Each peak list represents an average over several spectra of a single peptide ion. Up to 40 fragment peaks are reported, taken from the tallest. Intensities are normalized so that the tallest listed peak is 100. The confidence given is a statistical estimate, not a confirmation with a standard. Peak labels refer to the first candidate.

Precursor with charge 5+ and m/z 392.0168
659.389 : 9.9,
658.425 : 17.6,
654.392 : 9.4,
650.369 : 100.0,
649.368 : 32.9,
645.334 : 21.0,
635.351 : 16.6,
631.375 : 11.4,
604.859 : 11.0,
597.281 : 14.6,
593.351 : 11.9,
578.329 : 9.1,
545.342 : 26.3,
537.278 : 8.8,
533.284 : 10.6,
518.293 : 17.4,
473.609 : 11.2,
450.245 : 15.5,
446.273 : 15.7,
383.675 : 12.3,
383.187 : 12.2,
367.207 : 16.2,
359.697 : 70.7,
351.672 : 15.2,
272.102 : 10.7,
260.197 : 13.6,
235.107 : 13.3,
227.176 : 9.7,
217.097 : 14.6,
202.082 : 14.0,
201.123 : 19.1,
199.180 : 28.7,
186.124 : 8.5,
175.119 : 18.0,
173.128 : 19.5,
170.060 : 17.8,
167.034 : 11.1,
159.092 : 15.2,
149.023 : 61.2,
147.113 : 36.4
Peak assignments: 147.113 -> y1 +K, 446.273 -> y4 +NGK, 545.342 -> y5 +V, 658.425 -> y6 +I, 604.859 -> y11^2, 654.392 -> y12^2 +V, 235.107 -> a2
Best candidate: FDGTVEVKDGHLIVNGKK
How sure: probable, 90%
Mods: none | Chemical formula: C87H142N24O27 | Intensity explained: 16% | Bonds covered: 6 of 17 | Order not fixed by the main ion series: F1-E6, K8-L12, N15-K17

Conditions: The sample was obtained from Escherichia coli. Fragmentation method: HCD.